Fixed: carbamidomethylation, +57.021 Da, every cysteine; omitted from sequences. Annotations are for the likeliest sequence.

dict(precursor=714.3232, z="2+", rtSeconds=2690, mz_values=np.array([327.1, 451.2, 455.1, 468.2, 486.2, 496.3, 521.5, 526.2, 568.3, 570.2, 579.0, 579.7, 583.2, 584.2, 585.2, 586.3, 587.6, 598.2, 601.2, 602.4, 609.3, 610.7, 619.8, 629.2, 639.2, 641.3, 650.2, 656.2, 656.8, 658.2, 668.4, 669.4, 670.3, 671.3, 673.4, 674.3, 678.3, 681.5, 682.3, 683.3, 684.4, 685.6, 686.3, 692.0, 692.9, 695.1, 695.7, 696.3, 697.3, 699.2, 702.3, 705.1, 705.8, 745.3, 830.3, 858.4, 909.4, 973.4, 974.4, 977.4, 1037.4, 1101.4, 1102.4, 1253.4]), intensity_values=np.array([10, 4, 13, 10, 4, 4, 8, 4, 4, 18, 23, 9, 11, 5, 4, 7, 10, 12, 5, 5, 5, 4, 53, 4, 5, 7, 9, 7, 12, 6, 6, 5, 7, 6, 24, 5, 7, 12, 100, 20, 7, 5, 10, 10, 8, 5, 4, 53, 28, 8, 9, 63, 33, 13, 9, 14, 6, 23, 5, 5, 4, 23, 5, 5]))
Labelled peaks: 451.2 -> y3 +M[Oxidation]ER; 598.2 -> y4 +F; 745.3 -> y5 +F; 858.4 -> y6 +L; 973.4 -> y7 +D; 1101.4 -> y8 +Q; 619.8 -> y9 2+ +H; 327.1 -> b2 +[Acetyl]-FH; 455.1 -> b3 +Q; 570.2 -> b4 +D; 683.3 -> b5 +L; 830.3 -> b6 +F; 977.4 -> b7 +F; 1253.4 -> b9 +M[Oxidation]E; 705.1 -> precursor-H2O 2+; 684.4 -> b5 iso1; 974.4 -> y7 iso1; 1102.4 -> y8 iso1
Call: [Acetyl]-FHQDLFFM[Oxidation]ER (strong)
Modifications: acetylation on the N-terminus and oxidation on M8; Molecular formula: C66H90N16O18S; Precursor mass error: -1.5 ppm; Share of listed intensity explained: 36%; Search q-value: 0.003; Neutral mass: 1426.632 Da; Residues the ladder does not order: M8-E9

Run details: The sample: run type: standard; material: synthetic tryptic peptide pool. The mass spectrometer used was Orbitrap Fusion ETD, with CID as the fragmentation method. Fragments were measured at unit resolution, so match them within 0.5 m/z. Origin: chemical peptide synthesis.